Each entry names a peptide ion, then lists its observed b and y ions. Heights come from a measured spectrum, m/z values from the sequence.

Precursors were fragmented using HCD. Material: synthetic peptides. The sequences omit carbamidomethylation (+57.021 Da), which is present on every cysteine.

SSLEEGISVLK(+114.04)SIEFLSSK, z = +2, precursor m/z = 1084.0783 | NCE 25
(147.11,3) <y1>
(234.14,13) <y2>
(288.16,4) <b3>
(321.18,42) <y3>
(417.20,19) <b4>
(434.26,17) <y4>
(546.24,16) <b5>
(581.33,27) <y5>
(603.26,27) <b6>
(710.37,27) <y6>
(716.35,41) <b7>
(726.41,4) <y12²⁺>
(803.38,13) <b8>
(811.46,19) <y14²⁺>
(823.46,13) <y7>
(875.98,29) <y15²⁺>
(902.45,14) <b9>
(910.49,68) <y8>
(940.50,22) <y16²⁺>
(997.05,21) <y17²⁺>
(1015.53,15) <b10>
(1040.56,5) <y18²⁺>
(1152.63,60) <y9>
(1257.67,27) <b11>
(1265.71,71) <y10>
(1344.70,5) <b12>
(1364.78,28) <y11>
(1451.81,100) <y12>
(1457.78,6) <b13>
(1564.89,11) <y13>
(1586.83,7) <b14>
(1621.92,26) <y14>
(1733.90,5) <b15>
(1750.96,7) <y15>
(1846.98,9) <b16>

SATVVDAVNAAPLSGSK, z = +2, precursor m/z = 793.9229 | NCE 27
(159.08,5) <b2>
(234.14,2) <y2>
(260.12,30) <b3>
(291.17,9) <y3>
(359.19,40) <b4>
(378.20,14) <y4>
(458.26,15) <b5>
(491.28,2) <y5>
(573.29,8) <b6>
(588.34,100) <y6>
(614.83,3) <y13²⁺>
(644.33,14) <b7>
(659.37,45) <y7>
(664.36,2) <y14²⁺>
(730.41,26) <y8>
(743.39,7) <b8>
(844.45,72) <y9>
(857.44,2) <b9>
(928.47,9) <b10>
(943.52,40) <y10>
(999.51,3) <b11>
(1014.56,26) <y11>
(1129.58,74) <y12>
(1228.65,50) <y13>
(1327.72,5) <y14>

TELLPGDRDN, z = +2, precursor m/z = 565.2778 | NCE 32
(231.10,66) <b2>
(337.15,2) <y6²⁺>
(344.18,5) <b3>
(393.69,32) <y7²⁺>
(450.23,7) <y8²⁺>
(673.29,3) <y6>
(786.37,100) <y7>
(899.46,18) <y8>

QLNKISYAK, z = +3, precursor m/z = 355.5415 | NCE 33
(147.11,79) <y1>
(218.15,100) <y2>
(234.63,1) <y4²⁺>
(242.15,3) <b2>
(356.19,3) <b3>
(381.21,36) <y3>
(412.24,2) <y7²⁺>
(459.76,1) <b8²⁺>
(468.25,90) <y4>
(484.29,4) <b4>
(581.33,27) <y5>
(709.42,5) <y6>
(823.47,2) <y7>

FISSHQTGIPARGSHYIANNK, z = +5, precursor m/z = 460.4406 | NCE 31
(147.11,17) <y1>
(261.16,34) <b2>
(361.70,6) <y6²⁺>
(375.20,18) <y3>
(430.22,18) <y7²⁺>
(443.23,29) <y12³⁺>
(446.24,82) <y4>
(486.25,3) <b9²⁺>
(499.94,3) <y14³⁺>
(502.25,3) <y9²⁺>
(533.62,10) <y15³⁺>
(534.78,4) <b10²⁺>
(559.32,56) <y5>
(570.30,15) <b11²⁺>
(576.30,11) <y16³⁺>
(615.82,6) <y11²⁺>
(621.99,11) <y17³⁺>
(664.35,100) <y12²⁺>
(680.01,12) <y19³⁺>
(720.37,3) <b14²⁺>
(720.89,4) <y13²⁺>
(722.38,17) <y6>
(749.40,12) <y14²⁺>
(788.90,6) <b15²⁺>
(799.92,9) <y15²⁺>
(859.44,3) <y7>
(863.95,6) <y16²⁺>

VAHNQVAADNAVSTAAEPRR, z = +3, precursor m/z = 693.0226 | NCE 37
(171.11,7) <b2>
(175.12,32) <y1>
(214.64,36) <y3²⁺>
(308.17,65) <b3>
(350.20,4) <y6²⁺>
(400.72,5) <y7²⁺>
(422.21,15) <b4>
(428.27,44) <y3>
(444.24,15) <y8²⁺>
(493.77,5) <y9²⁺>
(510.75,6) <b10²⁺>
(529.29,5) <y10²⁺>
(546.27,5) <b11²⁺>
(550.27,24) <b5>
(586.31,73) <y11²⁺>
(643.83,15) <y12²⁺>
(649.34,15) <b6>
(679.34,19) <y13²⁺>
(699.39,9) <y6>
(714.86,89) <y14²⁺>
(720.38,12) <b7>
(764.40,79) <y15²⁺>
(791.42,7) <b8>
(800.44,11) <y7>
(828.43,62) <y16²⁺>
(885.45,100) <y17²⁺>
(887.47,33) <y8>
(906.44,9) <b9>
(953.98,8) <y18²⁺>
(986.54,7) <y9>
(1020.49,6) <b10>
(1091.52,5) <b11>
(1171.62,5) <y11>
(1428.72,4) <y14>

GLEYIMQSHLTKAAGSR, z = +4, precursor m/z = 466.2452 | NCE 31
(171.11,28) <b2>
(175.12,6) <y1>
(262.15,1) <y2>
(295.17,1) <y6²⁺>
(300.16,7) <b3>
(319.17,9) <y3>
(345.70,1) <y7²⁺>
(385.88,1) <y11³⁺>
(390.21,13) <y4>
(402.24,2) <y8²⁺>
(429.56,15) <y12³⁺>
(461.25,25) <y5>
(467.25,10) <y13³⁺>
(470.77,17) <y9²⁺>
(514.29,33) <y10²⁺>
(521.61,2) <y14³⁺>
(578.32,29) <y11²⁺>
(589.34,12) <y6>
(643.84,100) <y12²⁺>
(690.39,32) <y7>
(700.38,33) <y13²⁺>
(781.91,2) <y14²⁺>
(803.47,17) <y8>
(940.53,5) <y9>
(1027.56,8) <y10>

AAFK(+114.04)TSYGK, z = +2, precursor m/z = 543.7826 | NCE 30
(143.08,18) <b2>
(147.11,13) <y1>
(204.13,22) <y2>
(290.15,3) <b3>
(367.20,11) <y3>
(399.21,7) <y6²⁺>
(454.23,17) <y4>
(472.75,100) <y7²⁺>
(508.26,23) <y8²⁺>
(532.29,9) <b4>
(555.28,61) <y5>
(633.34,3) <b5>
(720.37,2) <b6>
(797.42,50) <y6>
(944.48,48) <y7>
(1015.52,6) <y8>

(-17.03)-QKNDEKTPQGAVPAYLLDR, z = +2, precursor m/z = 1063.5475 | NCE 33
(175.12,23) <y1>
(240.13,10) <b2>
(290.15,3) <y2>
(354.18,8) <b3>
(403.23,5) <y3>
(469.20,20) <b4>
(516.31,6) <y4>
(598.25,14) <b5>
(650.36,3) <y12²⁺>
(679.38,4) <y5>
(726.34,19) <b6>
(750.41,2) <y6>
(764.93,2) <y14²⁺>
(827.39,29) <b7>
(829.45,2) <y15²⁺>
(847.47,45) <y7>
(946.54,8) <y8>
(1017.57,4) <y9>
(1052.50,2) <b9>
(1074.59,17) <y10>
(1180.56,1) <b11>
(1202.65,4) <y11>
(1279.63,6) <b12>
(1299.71,100) <y12>
(1400.75,25) <y13>
(1528.85,4) <y14>

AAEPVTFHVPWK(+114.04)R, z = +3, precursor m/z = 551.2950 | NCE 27
(143.08,26) <b2>
(175.12,7) <y1>
(272.12,8) <b3>
(350.70,7) <y4²⁺>
(400.23,1) <y5²⁺>
(417.26,7) <y2>
(468.76,4) <y6²⁺>
(542.30,9) <y7²⁺>
(592.82,19) <y8²⁺>
(603.34,1) <y3>
(642.35,9) <y9²⁺>
(690.88,100) <y10²⁺>
(700.39,34) <y4>
(755.40,15) <y11²⁺>
(790.92,5) <y12²⁺>
(799.46,6) <y5>
(936.52,5) <y6>
(1083.58,2) <y7>
(1184.63,2) <y8>

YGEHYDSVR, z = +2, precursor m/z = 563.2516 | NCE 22
(175.12,21) <y1>
(221.09,15) <b2>
(274.19,4) <y2>
(350.13,15) <b3>
(361.22,52) <y3>
(388.69,100) <y6²⁺>
(453.21,50) <y7²⁺>
(476.25,33) <y4>
(481.72,83) <y8²⁺>
(487.19,45) <b4>
(639.31,70) <y5>
(650.26,20) <b5>
(765.28,34) <b6>
(776.37,30) <y6>
(852.32,2) <b7>
(905.41,4) <y7>
(951.38,11) <b8>
(962.43,5) <y8>